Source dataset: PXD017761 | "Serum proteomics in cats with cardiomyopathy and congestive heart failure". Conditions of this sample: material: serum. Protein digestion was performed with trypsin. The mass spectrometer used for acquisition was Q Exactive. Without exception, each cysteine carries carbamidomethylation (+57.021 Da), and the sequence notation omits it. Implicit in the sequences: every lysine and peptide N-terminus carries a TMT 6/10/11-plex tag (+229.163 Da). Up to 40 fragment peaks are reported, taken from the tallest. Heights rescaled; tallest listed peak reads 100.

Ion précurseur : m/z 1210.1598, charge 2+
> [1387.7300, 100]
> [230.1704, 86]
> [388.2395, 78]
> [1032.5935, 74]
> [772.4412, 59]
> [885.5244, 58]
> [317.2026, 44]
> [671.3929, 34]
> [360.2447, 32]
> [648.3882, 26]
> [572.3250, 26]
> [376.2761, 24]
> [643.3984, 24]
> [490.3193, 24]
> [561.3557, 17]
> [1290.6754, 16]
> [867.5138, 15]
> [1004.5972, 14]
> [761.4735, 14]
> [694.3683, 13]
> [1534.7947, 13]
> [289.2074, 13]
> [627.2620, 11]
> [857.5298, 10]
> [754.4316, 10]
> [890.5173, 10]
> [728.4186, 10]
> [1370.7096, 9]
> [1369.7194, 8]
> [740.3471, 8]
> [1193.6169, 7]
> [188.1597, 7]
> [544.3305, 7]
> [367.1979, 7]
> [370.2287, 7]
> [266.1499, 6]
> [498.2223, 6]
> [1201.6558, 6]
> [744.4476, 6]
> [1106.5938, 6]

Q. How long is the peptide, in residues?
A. Its length is 19 residues.

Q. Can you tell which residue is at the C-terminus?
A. Lysine, K.

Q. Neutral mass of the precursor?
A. Computed: 2418.305 Da. Method: (m/z − 1.00728) × 2.

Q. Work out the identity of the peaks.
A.
376.2761 y1 +K
490.3193 y2 +N
561.3557 y3 +A
648.3882 y4 +S
761.4735 y5 +L
890.5173 y6 +E
1106.5938 y8 +SE
1193.6169 y9 +S
1290.6754 y10 +P
1387.7300 y11 +P
694.3683 y11++
1534.7947 y12 +F
317.2026 b1 +S
388.2395 b2 +A
572.3250 b4 +PS
671.3929 b5 +V
772.4412 b6 +T
885.5244 b7 +L
1032.5935 b8 +F
544.3305 y3-NH3
744.4476 y5-NH3
1369.7194 y11-H2O
1370.7096 y11-NH3
370.2287 b2-H2O
754.4316 b6-H2O
867.5138 b7-H2O
289.2074 a1
360.2447 a2
643.3984 a5
857.5298 a7
1004.5972 a8
1201.6558 prec-NH3++
498.2223 internal PPSSE
627.2620 internal PPSSEE
230.1704 intact tag

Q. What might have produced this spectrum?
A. SAPSVTLFPPSSEELSANK (very strong)

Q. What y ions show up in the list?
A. y1, y2, y3, y4, y5, y6, y8, y9, y10, y11 and y12.

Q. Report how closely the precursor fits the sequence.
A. We calculate m/z 1210.1597, so the error is +0.1 ppm.